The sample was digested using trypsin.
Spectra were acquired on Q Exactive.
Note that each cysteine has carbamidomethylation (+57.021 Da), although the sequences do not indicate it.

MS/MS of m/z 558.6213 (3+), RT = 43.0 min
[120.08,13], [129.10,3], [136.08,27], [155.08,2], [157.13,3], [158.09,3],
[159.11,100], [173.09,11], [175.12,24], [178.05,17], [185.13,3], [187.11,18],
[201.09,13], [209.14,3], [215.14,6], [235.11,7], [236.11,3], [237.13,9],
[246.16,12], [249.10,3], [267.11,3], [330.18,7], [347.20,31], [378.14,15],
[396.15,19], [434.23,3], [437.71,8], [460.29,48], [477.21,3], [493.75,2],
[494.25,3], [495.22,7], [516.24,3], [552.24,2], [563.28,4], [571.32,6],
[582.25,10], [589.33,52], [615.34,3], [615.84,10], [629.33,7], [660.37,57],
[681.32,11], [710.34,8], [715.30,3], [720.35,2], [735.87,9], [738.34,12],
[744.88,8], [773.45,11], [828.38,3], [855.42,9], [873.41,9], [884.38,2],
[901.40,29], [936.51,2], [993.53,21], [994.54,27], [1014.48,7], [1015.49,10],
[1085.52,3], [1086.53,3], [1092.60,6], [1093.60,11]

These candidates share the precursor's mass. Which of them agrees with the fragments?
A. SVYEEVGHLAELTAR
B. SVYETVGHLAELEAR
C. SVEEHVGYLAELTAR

The answer is C, SVEEHVGYLAELTAR.

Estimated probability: 99%
Interpreted peaks: 136.08 is imm(Y) | 155.08 is internal-TA-H2O | 157.13 is internal-LA-CO | 158.09 is y1-NH3 | 159.11 is a2 | 173.09 is internal-TA | 175.12 is y1 | 185.13 is internal-LA | 187.11 is b2 | 201.09 is internal-AE | 209.14 is internal-HV-CO | 215.14 is internal-LT | 237.13 is internal-HV | 246.16 is y2 | 249.10 is internal-EH-H2O | 267.11 is internal-EH | 330.18 is y3-NH3 | 347.20 is y3 | 378.14 is internal-EEH-H2O | 396.15 is internal-EEH | 460.29 is y4 | 495.22 is internal-VEEH | 571.32 is y5-H2O | 582.25 is b5 | 589.33 is y5 | 615.34 is y11^2+ | 660.37 is y6 | 681.32 is b6 | 710.34 is a7 | 735.87 is y13-NH3^2+ | 738.34 is b7 | 773.45 is y7 | 873.41 is a8 | 901.40 is b8 | 936.51 is y8 | 993.53 is y9 | 1014.48 is b9 | 1085.52 is b10 | 1086.53 is b10 13C | 1092.60 is y10